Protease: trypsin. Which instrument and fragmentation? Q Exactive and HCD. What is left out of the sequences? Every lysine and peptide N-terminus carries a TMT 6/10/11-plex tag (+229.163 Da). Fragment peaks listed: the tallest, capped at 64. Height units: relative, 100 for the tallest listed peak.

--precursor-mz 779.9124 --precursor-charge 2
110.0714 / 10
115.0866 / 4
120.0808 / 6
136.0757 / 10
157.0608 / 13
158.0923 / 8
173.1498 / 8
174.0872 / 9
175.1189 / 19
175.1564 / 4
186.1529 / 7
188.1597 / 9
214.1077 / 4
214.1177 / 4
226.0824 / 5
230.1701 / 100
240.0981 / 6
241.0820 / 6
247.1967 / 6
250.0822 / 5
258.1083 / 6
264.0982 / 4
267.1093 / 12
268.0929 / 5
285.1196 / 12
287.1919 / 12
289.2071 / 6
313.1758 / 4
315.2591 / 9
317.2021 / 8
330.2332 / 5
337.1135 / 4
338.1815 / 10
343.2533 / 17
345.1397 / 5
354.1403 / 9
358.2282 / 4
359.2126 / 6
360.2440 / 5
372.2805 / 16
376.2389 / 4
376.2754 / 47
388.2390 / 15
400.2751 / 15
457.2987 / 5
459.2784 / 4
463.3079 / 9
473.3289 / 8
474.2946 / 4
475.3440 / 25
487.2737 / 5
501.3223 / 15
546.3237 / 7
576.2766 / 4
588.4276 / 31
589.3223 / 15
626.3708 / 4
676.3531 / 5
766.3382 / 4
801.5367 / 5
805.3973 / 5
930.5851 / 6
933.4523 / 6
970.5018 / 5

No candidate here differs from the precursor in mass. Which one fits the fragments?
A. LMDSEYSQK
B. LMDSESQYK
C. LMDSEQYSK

C fits best. Ion matches (b and y): 7 for A, 7 for B and 10 for C.

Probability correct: 99%
Ions assigned: 230.17: cleaved tag, 376.28: y1, 343.25: b1, 589.32: b3, 136.08: Imm-Y, 315.26: a1, 463.31: y2, 933.45: b6, 345.14: internal-SEQ, 676.35: b4, 970.50: y6, 805.40: b5, 626.37: y3, 474.29: b2